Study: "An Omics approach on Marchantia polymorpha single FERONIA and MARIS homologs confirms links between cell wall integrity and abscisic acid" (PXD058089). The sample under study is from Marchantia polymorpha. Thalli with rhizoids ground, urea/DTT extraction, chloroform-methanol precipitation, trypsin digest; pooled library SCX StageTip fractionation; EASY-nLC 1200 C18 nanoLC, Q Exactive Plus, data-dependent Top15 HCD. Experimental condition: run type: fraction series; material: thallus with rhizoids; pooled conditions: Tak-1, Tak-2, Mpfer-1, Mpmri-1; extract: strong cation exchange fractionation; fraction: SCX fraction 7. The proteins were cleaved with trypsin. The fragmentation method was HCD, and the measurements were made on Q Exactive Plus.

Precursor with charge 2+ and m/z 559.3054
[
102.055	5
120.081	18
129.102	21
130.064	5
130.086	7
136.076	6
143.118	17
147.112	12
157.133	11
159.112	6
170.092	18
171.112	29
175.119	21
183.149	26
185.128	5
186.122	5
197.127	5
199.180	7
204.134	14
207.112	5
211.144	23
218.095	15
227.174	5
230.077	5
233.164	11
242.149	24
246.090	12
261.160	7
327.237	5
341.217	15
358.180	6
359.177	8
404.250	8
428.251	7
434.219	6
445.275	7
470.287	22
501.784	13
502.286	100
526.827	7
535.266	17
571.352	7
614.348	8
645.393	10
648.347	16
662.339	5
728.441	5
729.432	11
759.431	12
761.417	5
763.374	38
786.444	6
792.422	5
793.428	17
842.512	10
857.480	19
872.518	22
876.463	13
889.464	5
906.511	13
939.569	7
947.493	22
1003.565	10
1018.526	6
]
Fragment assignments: y7 (763.374) | b2 (171.112) | b3 (242.149) | y9 (947.493) | y1 (175.119) | a2 (143.118) | y5 (535.266) | y6 (648.347) | y8 (876.463) | y10 (1018.526) | y4 (434.219)
Top hit: VAAIDLTAMGR (prob. 99%)
Modifications: none; Calculated monoisotopic mass: 1116.5961 Da; Explained intensity: 25%; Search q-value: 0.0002; Measured neutral mass: 1116.596 Da; Order not fixed by the main ion series: A8-G10